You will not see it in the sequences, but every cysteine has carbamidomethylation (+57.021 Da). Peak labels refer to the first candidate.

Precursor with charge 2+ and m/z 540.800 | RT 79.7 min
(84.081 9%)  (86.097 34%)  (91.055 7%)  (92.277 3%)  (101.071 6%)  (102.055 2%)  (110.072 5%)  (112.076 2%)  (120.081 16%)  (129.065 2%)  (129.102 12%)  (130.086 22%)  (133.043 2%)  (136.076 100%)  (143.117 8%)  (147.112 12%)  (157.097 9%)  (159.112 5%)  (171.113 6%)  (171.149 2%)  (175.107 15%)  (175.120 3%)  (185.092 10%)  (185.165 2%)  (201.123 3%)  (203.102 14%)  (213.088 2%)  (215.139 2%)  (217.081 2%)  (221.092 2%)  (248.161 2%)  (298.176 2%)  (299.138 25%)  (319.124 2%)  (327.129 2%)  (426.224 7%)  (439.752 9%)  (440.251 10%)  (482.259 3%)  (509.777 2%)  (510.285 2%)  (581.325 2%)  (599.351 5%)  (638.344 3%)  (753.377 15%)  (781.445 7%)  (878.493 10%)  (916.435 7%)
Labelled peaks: imm. Y at 136.076; imm. L/I at 86.097; y1-NH3 at 130.086; a2 at 175.107; b2 at 203.102; y1-H2O at 129.102; y1 at 147.112; b2-H2O at 185.092; y8 at 878.493; y8^2 M+1 at 440.251; y8^2 at 439.752; imm. K-NH3 at 84.081; internal VA-CO at 143.117; y7 at 781.445; internal VA at 171.113; internal SI at 201.123; y4 at 482.259; y5 at 581.325; internal PSI at 298.176; y2 at 248.161
Hits:
* TTPSIVAYTK, 99%
Monoisotopic mass: 1079.5863 Da
Share of listed intensity explained: 67%
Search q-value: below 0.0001
Measured neutral mass: 1079.585 Da

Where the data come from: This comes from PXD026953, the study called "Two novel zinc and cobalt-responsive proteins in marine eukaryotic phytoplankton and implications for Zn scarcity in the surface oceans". Recorded for this sample: organism: Thalassiosira pseudonana; strain: CCMP1335; material: whole cells; treatment: zinc added (no cobalt); time: log phase; medium: EDTA-buffered trace metal seawater medium. The digest was prepared with trypsin. The mass spectrometer used for acquisition was Q Exactive.